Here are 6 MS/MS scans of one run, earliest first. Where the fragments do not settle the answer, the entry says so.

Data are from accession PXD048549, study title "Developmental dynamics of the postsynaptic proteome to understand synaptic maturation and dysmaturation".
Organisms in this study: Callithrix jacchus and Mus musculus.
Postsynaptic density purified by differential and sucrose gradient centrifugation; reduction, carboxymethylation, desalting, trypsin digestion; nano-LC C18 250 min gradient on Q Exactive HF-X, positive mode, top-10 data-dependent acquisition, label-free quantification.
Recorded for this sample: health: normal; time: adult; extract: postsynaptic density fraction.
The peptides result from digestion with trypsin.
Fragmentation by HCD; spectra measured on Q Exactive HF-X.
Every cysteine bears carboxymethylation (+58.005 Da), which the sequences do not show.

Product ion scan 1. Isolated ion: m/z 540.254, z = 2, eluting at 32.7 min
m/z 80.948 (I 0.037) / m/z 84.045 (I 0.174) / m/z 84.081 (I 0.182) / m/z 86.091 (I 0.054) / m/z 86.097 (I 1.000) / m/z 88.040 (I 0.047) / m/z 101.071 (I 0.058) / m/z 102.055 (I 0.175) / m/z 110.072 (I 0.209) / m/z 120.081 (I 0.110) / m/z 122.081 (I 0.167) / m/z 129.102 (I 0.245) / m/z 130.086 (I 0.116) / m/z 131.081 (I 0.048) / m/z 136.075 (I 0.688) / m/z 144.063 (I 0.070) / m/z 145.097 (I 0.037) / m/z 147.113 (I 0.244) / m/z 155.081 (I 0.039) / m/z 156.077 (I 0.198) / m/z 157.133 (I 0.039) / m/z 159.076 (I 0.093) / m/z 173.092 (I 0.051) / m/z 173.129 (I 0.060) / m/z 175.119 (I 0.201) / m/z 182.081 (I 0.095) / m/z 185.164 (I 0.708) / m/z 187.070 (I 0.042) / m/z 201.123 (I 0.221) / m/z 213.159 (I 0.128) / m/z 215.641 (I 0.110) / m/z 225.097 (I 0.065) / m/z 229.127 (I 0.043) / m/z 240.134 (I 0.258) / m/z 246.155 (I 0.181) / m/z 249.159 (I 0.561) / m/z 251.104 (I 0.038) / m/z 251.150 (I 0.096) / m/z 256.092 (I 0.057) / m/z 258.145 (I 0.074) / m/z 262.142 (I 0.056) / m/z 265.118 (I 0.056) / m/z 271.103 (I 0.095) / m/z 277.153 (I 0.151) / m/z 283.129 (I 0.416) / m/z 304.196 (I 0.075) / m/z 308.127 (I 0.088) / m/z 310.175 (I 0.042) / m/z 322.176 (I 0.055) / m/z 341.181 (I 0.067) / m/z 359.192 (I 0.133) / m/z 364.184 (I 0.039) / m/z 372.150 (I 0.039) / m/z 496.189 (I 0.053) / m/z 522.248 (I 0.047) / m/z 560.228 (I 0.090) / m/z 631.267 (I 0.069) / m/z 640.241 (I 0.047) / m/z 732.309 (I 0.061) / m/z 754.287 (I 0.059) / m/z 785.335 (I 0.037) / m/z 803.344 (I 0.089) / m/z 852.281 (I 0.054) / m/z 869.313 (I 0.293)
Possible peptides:
  YLATASTTDH (prob. 0.90)
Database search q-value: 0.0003 | Residues whose order the peaks leave open: Y1-L2, S6-T7
Annotated peaks: 86.097: imm L/I | 88.040: imm D | 110.072: imm H | 136.075: imm Y | 156.077: y1 | 249.159: a2 | 271.103: y2 | 277.153: b2 | 372.150: y3 | 560.228: y5 | 631.267: y6 | 732.309: y7 | 785.335: y8-H2O | 803.344: y8

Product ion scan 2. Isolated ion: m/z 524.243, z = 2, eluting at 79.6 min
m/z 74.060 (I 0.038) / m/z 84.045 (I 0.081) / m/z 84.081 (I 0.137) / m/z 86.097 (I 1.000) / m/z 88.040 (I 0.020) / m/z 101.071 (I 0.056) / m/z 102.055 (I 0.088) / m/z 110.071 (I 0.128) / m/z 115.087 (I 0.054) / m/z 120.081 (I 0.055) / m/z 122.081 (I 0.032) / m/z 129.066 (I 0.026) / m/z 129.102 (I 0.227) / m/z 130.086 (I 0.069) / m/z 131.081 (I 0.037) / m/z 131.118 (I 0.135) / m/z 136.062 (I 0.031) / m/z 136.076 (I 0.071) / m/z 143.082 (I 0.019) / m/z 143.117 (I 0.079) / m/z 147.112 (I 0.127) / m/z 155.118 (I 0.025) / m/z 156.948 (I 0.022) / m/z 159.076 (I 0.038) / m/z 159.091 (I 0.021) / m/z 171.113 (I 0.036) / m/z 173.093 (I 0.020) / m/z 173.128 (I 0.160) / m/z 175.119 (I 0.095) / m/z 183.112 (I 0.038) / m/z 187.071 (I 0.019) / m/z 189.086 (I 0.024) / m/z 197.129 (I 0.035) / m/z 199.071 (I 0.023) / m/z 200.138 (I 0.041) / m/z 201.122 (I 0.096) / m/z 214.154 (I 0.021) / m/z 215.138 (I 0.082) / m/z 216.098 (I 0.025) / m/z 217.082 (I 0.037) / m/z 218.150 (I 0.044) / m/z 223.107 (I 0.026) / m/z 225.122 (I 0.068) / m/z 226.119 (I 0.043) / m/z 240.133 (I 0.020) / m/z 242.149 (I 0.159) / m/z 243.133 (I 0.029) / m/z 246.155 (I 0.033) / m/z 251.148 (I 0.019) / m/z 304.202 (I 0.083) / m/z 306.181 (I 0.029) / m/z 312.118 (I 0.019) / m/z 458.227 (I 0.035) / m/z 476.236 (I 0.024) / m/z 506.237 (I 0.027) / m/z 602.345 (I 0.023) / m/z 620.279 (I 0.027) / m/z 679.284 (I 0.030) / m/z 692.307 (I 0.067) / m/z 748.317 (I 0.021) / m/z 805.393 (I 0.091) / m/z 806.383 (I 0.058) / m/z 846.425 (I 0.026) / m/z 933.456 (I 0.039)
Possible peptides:
  AAPQWCQGK selected as M+1 (prob. 0.40)
  other (prob. 0.60)
Annotated peaks: 84.045: imm Q-NH3 | 84.081: imm K-NH3 | 101.071: imm Q | 115.087: a2 | 129.102: y1-H2O | 130.086: y1-NH3 | 143.082: b2 | 147.112: y1 | 159.091: imm W | 240.133: b3 | 679.284: y5

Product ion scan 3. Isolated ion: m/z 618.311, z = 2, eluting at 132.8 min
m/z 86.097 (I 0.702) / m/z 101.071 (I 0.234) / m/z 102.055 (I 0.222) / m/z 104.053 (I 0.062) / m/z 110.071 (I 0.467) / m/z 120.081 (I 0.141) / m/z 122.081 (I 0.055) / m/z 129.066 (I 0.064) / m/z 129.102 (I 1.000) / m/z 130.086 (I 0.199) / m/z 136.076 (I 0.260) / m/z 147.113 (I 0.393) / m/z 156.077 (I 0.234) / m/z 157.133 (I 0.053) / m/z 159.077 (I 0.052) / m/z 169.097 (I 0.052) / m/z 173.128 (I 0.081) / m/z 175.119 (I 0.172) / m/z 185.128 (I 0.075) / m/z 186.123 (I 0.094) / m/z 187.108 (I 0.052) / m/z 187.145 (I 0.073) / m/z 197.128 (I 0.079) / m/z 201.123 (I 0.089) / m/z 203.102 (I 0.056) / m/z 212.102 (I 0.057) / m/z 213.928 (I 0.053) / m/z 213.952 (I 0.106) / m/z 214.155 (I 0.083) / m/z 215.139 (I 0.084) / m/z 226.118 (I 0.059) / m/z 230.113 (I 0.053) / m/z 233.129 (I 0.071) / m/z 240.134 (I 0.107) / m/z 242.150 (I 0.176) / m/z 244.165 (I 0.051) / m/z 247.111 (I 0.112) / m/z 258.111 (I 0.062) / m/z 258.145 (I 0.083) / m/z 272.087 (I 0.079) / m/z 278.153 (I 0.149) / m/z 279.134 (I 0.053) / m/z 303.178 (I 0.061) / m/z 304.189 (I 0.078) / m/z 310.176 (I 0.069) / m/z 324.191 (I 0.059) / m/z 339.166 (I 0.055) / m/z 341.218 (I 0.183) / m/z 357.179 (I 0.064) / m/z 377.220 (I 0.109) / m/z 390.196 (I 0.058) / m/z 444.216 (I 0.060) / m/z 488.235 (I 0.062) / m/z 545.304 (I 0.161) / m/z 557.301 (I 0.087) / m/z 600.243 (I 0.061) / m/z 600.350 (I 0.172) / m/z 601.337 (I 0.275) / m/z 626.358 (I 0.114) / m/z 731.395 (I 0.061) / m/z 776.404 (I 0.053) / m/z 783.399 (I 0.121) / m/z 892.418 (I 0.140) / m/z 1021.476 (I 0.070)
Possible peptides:
  ITQCSVEIQR selected as M+1 (prob. 0.90)
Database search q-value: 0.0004 | Residues whose order the peaks leave open: I1-T2, C4-V6, E7-I8
Annotated peaks: 86.097: imm L/I | 101.071: imm Q | 102.055: imm E | 175.119: y1 | 187.145: a2 | 197.128: b2-H2O | 215.139: b2 | 303.178: y2 | 545.304: y4 | 626.358: y5-H2O | 892.418: y7

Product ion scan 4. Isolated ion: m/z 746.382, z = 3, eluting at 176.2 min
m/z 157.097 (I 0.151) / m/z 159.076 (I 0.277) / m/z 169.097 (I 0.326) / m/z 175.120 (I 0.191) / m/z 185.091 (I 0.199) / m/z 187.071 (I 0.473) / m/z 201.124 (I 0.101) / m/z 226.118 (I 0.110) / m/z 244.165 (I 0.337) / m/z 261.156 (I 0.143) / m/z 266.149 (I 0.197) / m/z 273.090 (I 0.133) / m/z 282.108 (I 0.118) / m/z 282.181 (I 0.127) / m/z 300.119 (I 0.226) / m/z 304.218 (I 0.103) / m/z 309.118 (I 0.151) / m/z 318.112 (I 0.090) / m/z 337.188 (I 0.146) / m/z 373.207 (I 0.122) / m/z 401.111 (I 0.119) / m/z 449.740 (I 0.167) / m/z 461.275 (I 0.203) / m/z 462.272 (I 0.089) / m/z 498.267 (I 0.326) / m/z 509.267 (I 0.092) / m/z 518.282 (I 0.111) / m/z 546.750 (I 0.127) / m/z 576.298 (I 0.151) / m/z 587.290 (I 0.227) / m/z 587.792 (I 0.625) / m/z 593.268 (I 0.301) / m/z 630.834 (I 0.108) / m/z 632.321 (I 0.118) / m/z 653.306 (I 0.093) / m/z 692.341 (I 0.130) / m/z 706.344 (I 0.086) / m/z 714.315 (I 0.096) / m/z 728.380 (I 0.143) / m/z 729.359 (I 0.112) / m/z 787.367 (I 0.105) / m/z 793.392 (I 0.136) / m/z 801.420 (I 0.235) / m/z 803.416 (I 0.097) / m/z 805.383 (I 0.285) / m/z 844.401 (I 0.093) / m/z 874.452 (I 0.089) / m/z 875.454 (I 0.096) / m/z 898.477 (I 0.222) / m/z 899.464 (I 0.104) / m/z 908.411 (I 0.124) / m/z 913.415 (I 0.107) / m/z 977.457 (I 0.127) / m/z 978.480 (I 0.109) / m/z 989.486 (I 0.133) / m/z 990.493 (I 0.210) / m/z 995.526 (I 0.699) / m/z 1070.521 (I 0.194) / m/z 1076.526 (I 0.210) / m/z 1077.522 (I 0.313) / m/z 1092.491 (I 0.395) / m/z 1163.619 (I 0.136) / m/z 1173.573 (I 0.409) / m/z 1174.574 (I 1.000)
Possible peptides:
  TAPPAAPAGEGGPPAPPPNLTSNR (prob. 0.90)
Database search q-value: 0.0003 | Residues whose order the peaks leave open: T1-A6, P7-G12, P14-A15, P18-N23
Annotated peaks: 175.120: y1 | 449.740: y8²⁺ | 498.267: y9²⁺ | 509.267: b6 | 630.834: y12²⁺ | 801.420: y7 | 898.477: y8 | 977.457: b12 | 995.526: y9 | 1163.619: y11

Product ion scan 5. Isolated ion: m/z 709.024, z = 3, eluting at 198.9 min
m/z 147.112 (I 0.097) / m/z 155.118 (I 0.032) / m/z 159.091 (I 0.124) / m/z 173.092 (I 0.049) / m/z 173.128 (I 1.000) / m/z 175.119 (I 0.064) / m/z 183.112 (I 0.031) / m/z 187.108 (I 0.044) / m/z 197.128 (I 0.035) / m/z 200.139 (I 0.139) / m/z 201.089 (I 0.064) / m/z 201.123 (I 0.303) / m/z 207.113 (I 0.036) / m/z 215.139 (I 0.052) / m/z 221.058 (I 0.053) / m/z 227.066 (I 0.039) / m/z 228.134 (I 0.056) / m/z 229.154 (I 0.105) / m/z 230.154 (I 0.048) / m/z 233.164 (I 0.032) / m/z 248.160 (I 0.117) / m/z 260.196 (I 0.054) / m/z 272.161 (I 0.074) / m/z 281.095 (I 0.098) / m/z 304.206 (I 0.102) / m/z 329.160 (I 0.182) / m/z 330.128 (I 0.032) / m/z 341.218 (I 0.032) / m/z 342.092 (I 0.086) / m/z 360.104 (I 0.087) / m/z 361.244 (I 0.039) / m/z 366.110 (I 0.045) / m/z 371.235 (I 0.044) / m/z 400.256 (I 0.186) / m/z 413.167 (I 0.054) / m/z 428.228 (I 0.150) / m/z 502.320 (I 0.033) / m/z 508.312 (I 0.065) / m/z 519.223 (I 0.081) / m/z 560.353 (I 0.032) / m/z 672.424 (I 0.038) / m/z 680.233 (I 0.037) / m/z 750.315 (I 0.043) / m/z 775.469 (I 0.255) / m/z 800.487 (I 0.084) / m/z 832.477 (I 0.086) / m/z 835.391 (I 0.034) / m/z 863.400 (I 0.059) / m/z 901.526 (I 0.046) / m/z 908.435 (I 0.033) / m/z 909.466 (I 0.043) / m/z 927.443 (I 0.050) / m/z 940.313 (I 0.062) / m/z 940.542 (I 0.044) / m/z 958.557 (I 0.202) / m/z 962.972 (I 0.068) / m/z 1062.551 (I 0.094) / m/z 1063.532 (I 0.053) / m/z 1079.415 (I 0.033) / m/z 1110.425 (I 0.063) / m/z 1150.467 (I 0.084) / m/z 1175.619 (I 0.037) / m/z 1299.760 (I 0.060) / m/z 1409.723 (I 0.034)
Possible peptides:
  SIAGGTDNPHIGDDPGIFITK (prob. 0.99)
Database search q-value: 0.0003 | Residues whose order the peaks leave open: S1-I2, G4-H10, G12-D14, P15-I17
Annotated peaks: 147.112: y1 | 173.128: a2 | 183.112: b2-H2O | 197.128: internal IT-H2O | 201.123: b2 | 215.139: internal IT | 248.160: y2 | 272.161: b3 | 361.244: y3 | 508.312: y4 | 775.469: y7 | 927.443: y18²⁺ | 962.972: y19²⁺ | 1062.551: y10 | 1175.619: y11

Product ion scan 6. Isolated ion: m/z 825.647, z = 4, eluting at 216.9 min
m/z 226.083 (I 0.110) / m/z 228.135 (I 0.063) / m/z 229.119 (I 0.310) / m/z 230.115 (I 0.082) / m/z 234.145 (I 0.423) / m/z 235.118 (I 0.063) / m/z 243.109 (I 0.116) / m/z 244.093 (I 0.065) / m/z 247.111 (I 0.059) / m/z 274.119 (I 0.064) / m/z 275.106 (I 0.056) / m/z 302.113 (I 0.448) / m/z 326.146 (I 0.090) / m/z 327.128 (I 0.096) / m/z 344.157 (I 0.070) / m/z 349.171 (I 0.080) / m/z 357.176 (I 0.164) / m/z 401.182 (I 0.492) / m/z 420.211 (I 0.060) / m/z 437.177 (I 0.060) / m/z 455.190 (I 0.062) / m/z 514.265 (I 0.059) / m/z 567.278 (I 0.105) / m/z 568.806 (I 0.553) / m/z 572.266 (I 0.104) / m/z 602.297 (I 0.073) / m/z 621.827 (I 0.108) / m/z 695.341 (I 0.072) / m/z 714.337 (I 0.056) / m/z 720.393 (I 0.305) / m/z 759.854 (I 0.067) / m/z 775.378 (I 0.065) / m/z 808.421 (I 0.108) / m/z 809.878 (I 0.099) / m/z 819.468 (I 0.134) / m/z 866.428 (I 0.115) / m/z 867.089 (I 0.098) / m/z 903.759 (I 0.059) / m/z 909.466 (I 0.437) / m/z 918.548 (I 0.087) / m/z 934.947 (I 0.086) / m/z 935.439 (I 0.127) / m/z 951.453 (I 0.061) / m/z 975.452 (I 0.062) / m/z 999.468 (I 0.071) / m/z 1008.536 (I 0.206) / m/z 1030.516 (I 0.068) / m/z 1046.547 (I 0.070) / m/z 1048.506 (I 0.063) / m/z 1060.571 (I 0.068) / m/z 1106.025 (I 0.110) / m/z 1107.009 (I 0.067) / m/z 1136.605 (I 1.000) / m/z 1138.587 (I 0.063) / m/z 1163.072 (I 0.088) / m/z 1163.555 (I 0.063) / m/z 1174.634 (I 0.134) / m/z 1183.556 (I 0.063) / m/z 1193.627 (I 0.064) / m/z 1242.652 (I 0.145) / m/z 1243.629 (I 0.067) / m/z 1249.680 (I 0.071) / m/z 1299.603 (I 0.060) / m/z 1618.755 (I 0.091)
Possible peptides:
  DIQNTQCLLNVEHLSAGCPHVTLQFADSK selected as M+2 (prob. 0.98)
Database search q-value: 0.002 | Residues whose order the peaks leave open: D1-I2, N4-T5, C7-L8, N10-V11, S15-C18, P19-H20, S28-K29
Annotated peaks: 229.119: b2 | 234.145: y2 | 326.146: internal QNT-H2O | 344.157: internal QNT | 349.171: y3 | 357.176: b3 | 420.211: y4 | 567.278: y5 | 572.266: b5 | 621.827: y11²⁺ | 695.341: y6 | 775.378: y21³⁺ | 808.421: y7 | 809.878: y15²⁺ | 866.428: y16²⁺ | 909.466: y8 | 934.947: y17²⁺ | 999.468: y18²⁺ | 1008.536: y9 | 1106.025: y20²⁺ | 1183.556: b10-H2O | 1242.652: y11 | 1299.603: y23²⁺ | 1618.755: y15